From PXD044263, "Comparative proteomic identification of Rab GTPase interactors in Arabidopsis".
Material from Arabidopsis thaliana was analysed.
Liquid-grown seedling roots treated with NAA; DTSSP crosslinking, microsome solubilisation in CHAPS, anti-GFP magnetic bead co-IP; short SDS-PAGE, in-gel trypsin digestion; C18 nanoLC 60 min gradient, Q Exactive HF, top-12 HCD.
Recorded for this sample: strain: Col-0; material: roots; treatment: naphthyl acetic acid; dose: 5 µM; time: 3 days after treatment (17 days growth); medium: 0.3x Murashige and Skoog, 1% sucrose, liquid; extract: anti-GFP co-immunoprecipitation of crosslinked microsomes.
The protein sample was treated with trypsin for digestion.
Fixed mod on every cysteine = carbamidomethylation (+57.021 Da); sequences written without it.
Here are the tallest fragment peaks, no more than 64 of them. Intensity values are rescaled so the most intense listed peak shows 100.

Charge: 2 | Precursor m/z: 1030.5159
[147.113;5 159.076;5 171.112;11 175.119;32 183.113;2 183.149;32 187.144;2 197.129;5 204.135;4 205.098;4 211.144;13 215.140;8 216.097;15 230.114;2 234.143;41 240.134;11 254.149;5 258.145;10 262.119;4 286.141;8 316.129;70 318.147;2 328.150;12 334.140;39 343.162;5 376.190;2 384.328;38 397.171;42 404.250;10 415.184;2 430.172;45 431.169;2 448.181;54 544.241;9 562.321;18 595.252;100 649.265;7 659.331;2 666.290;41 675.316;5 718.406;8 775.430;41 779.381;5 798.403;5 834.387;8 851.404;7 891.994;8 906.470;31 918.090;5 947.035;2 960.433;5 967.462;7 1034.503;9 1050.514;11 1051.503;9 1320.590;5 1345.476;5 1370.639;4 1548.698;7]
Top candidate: (fo)-GFTNFALDFLMGGVSAAVSK [90%]
Calculated mass: 2059.0085 Da | Bond coverage: 12 of 19 | Residues the ladder does not order: G1-T3, D8-L10, G13-V14, S15-A16, A17-V18
Peak identities:
147.113	y1
159.076	int(SA)
171.112	int(AV)
205.098	a2
216.097	int(TN)
230.114	int(SAA)
234.143	y2
240.134	int(VSA-H2O)
258.145	int(VSA)
262.119	int(NF)
316.129	b3-H2O
334.140	b3
404.250	y4
430.172	b4-H2O
448.181	b4
562.321	y6
595.252	b5
649.265	b6-NH3
666.290	b6
718.406	y8
775.430	y9
779.381	b7
798.403	y16-NH3 2+
906.470	y10